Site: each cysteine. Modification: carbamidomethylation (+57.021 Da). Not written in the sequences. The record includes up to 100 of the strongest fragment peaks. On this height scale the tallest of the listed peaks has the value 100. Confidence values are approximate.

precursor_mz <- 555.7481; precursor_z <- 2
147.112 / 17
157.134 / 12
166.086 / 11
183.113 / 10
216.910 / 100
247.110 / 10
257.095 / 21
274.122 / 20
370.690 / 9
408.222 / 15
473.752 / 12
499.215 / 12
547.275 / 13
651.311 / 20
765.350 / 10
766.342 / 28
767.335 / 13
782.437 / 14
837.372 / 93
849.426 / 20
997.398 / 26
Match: LCADNENFK
Confidence: confident
Mods: only the fixed ones
Theoretical neutral mass: 1109.4812 Da
Taxon: Danio rerio
Precursor neutral mass: 1109.482 Da
Interpreted peaks:
mz,ion
147.112,y(1)
274.122,b(2)
408.222,y(3)
499.215,y(8) 2+
651.311,y(5)
766.342,y(6)
837.372,y(7)
997.398,y(8)

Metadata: Origin (species): Danio rerio. Conditions of this sample: material: photoreceptor outer segments (retina); genotype: bbs1 knockout; time: adult, 5 months; extract: sucrose gradient enriched outer segments. Protease: trypsin. Run on Q Exactive HF, fragmented with HCD.